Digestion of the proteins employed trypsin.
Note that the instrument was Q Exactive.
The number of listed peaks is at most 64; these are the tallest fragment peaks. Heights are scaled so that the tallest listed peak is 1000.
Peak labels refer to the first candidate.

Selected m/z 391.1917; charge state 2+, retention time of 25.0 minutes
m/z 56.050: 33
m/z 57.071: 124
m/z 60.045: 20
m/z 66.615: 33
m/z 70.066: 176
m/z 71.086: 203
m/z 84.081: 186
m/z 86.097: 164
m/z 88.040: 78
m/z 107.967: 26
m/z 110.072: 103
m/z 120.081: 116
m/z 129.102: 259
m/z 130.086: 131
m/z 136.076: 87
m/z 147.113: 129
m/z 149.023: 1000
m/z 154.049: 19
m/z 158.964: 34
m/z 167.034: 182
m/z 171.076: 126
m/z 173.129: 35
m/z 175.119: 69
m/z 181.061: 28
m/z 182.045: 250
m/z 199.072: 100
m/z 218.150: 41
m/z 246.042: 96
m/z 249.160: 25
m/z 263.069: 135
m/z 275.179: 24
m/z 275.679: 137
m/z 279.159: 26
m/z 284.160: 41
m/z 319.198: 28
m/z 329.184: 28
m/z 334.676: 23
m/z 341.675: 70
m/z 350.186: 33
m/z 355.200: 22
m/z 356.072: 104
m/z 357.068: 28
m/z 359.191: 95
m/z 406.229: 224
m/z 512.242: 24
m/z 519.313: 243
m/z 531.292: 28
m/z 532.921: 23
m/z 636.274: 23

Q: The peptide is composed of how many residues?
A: Peptide length = 7 residues.

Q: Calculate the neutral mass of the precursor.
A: It comes to 780.369 Da, via (m/z − 1.00728) × 2.

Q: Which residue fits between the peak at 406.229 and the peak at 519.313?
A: The gap amounts to 113.084; the matching residue is leucine or isoleucine (L/I) at residue mass 113.084.

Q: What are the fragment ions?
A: 147.113 = y1 +K, 218.150 = y2 +A, 319.198 = y3 +T, 406.229 = y4 +S, 519.313 = y5 +L, 263.069 = b2 +DM(+15.99), 129.102 = y1-H2O, 130.086 = y1-NH3, 199.072 = b2-CH4SO, 88.040 = a1, 359.191 = parent-CH4SO++, 60.045 = immonium S, 84.081 = immonium K-NH3, 86.097 = immonium L/I

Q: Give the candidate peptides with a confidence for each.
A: DM(+15.99)LSTAK, 99%

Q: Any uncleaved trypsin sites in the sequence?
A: No site was missed.